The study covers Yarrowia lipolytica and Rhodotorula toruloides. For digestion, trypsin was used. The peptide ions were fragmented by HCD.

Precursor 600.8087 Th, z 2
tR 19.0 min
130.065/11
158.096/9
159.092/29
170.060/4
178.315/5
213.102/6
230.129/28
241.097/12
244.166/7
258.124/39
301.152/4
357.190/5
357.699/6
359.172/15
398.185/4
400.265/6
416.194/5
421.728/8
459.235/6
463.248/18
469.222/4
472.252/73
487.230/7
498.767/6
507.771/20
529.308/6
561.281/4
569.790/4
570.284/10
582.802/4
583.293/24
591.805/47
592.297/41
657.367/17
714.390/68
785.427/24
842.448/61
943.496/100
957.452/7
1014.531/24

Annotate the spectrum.
159.092 Imm-W; 230.129 a2; 244.166 y2; 258.124 b2; 301.152 int ATGA; 357.190 int AER; 357.699 y7 2+; 359.172 b3; 398.185 b4-H2O; 400.265 y3; 416.194 b4; 421.728 y9 2+; 459.235 a5; 463.248 y10-H2O 2+; 469.222 b5-H2O; 472.252 y10 2+; 487.230 b5; 498.767 y11-H2O 2+; 507.771 y11 2+; 529.308 y4; 591.805 precursor-H2O 2+; 592.297 precursor-NH3 2+; 657.367 y6; 714.390 y7; 785.427 y8; 842.448 y9; 943.496 y10; 957.452 b10; 1014.531 y11

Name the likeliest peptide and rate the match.
WATGAGGAERPK (99%)